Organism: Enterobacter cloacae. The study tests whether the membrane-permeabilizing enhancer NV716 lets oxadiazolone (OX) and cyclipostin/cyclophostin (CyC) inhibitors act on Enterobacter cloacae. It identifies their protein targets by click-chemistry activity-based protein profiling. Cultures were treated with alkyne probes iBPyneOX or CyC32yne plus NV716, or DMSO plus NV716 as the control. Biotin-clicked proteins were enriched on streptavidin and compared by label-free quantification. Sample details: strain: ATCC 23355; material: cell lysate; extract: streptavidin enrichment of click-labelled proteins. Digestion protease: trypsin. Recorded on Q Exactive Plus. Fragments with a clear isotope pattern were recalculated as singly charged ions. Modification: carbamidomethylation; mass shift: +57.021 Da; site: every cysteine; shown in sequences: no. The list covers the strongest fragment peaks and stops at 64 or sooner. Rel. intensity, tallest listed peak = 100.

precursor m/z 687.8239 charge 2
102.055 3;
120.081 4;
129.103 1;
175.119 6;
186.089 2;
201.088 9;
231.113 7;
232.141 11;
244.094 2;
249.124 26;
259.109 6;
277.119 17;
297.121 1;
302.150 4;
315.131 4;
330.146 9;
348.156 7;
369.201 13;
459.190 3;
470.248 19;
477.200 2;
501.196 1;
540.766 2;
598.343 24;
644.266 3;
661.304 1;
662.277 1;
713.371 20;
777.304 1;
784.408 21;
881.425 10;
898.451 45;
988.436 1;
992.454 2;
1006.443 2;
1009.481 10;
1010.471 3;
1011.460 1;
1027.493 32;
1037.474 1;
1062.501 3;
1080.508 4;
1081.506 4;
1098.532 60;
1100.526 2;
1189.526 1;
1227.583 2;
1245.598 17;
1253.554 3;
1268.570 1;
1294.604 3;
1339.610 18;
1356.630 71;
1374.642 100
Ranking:
1) EFAENADKTHGR, probability 99%
Calculated mass: 1373.6324 Da
Matched intensity: 80%
Bond coverage: 11 of 11
Neutral mass: 1373.633 Da
Residues whose order the peaks leave open: none
Labelled peaks:
- y1, 175.119
- y2, 232.141
- y3, 369.201
- y4, 470.248
- y5, 598.343
- y6, 713.371
- y7, 784.408
- y8, 898.451
- y9, 1027.493
- y10, 1098.532
- y11, 1245.598
- b2, 277.119
- b3, 348.156
- b4, 477.200
- b6, 662.277
- b7, 777.304
- b9, 1006.443
- y8-NH3, 881.425
- y9-H2O, 1009.481
- y9-NH3, 1010.471
- y10-NH3, 1081.506
- y10-H2O²⁺, 540.766
- y11-H2O, 1227.583
- b2-H2O, 259.109
- b3-H2O, 330.146
- b4-H2O, 459.190
- b6-H2O, 644.266
- b9-H2O, 988.436
- a1, 102.055
- a2, 249.124
- p, 1374.642
- internal NA, 186.089
- internal AE, 201.088
- internal EN, 244.094
- internal AEN-H2O, 297.121
- internal AEN, 315.131
- immonium F, 120.081